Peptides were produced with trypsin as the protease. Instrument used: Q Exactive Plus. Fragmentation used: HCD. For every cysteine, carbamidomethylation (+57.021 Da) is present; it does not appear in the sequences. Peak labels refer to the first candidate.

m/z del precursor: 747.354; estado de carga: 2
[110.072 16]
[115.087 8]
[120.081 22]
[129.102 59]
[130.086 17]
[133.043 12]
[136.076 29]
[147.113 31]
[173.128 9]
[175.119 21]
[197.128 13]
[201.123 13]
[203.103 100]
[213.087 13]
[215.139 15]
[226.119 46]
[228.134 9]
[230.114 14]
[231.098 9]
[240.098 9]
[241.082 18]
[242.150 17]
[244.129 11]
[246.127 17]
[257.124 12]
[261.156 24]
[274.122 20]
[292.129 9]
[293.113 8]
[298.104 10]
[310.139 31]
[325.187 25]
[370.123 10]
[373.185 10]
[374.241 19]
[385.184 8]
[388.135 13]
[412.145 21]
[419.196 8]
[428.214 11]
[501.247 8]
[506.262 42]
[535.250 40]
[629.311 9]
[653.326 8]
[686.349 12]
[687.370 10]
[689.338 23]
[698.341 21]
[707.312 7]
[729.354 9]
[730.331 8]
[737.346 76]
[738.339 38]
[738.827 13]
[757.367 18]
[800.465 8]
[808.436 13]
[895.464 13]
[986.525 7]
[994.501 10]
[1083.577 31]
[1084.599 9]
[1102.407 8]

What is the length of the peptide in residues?
Number of residues: 13.

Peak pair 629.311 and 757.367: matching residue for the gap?
The gap amounts to 128.056; the matching residue is glutamine (Q) at residue mass 128.059.

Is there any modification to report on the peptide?
No modifications to list.

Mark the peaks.
a1 (133.043), y2 (203.103), a2 (246.127), b2 (274.122), internal-PPD (310.139), b3 (373.185), internal-QQQ (385.184), y4 (428.214), b4 (501.247), internal-PPDPQ (535.250), b5 (629.311), y7 (737.346), b6 (757.367)

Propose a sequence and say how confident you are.
CIVQQQPPDPQPS
Confidence in the match: 0.99